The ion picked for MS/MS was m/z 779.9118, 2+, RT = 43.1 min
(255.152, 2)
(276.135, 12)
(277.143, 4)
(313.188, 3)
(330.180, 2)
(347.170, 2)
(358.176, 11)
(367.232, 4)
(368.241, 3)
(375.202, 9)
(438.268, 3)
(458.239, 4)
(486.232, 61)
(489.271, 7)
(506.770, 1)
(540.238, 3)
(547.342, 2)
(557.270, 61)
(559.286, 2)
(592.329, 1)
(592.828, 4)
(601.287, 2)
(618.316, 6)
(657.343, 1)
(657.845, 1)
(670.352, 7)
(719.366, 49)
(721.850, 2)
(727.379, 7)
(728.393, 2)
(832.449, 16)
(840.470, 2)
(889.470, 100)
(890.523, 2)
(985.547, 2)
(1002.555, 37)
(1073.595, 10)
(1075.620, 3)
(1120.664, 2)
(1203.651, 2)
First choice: [-17.0265]-QVFQALGITENTVR
Chance of being right: 99%
Chemical formula: C69H111N19O22
Calculated monoisotopic mass: 1557.8151 Da
Precursor error: -3.9 ppm
Intensity explained: 91%
Bond coverage: 8 of 13
Residues the ladder does not order: Q1-F3, N11-R14
Annotated peaks: 276.135 (internal FQ), 313.188 (internal QAL), 330.180 (a3), 347.170 (internal FQA), 358.176 (b3), 375.202 (internal VFQ), 458.239 (a4), 486.232 (b4), 489.271 (y4), 540.238 (b5-NH3), 557.270 (b5), 592.329 (y11-H2O 2+), 601.287 (y5-NH3), 618.316 (y5), 670.352 (b6), 719.366 (y6), 727.379 (b7), 832.449 (y7), 840.470 (b8), 889.470 (y8), 1002.555 (y9), 1073.595 (y10)

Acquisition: The sample originates from Flavobacterium sp. F52. The sample: strain: DSM2064 (UW101); material: whole cells; medium: minimal A medium with xyloglucan. Enzyme used for proteolysis: trypsin. Instrument for these spectra: Orbitrap Fusion.